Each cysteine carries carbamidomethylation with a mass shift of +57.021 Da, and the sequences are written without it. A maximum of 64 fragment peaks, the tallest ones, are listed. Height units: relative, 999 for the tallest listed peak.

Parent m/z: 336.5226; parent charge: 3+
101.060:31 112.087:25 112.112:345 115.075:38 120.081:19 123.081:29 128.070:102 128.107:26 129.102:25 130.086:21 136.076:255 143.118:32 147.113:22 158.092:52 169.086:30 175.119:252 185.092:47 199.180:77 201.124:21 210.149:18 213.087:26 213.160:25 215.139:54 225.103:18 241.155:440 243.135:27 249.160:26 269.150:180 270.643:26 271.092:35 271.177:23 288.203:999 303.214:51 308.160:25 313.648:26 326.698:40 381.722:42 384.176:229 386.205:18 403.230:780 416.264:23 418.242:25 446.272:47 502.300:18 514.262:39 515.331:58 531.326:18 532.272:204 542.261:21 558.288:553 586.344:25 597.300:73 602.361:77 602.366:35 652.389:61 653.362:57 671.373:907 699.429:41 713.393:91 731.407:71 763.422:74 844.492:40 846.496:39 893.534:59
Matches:
- YLEALDKR | 0.90
Mods: none; Precursor mass error: +1.2 ppm; Cleavages seen: 7 of 7; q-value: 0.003; Residues the ladder does not order: none
Fragment assignments: 175.12 y1, 303.21 y2, 418.24 y3, 531.33 y4, 602.36 y5, 731.41 y6, 844.49 y7, 158.09 y1-17, 713.39 y6-18, 249.16 a2, 112.09 R-17 immonium, 136.08 Y immonium

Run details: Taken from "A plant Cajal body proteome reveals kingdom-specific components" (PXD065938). This one is from Nicotiana benthamiana. Experimental condition: material: leaf nuclear fractions and isolated Cajal bodies; extract: fluorescence-activated sorted nuclei and particles, crosslink reversed; method: label-free, Orbitrap Exploris 480, top20 HCD; pooled peak list. Protease used: trypsin. Fragment peaks have been charge-reduced to 1+ wherever their charge could be determined.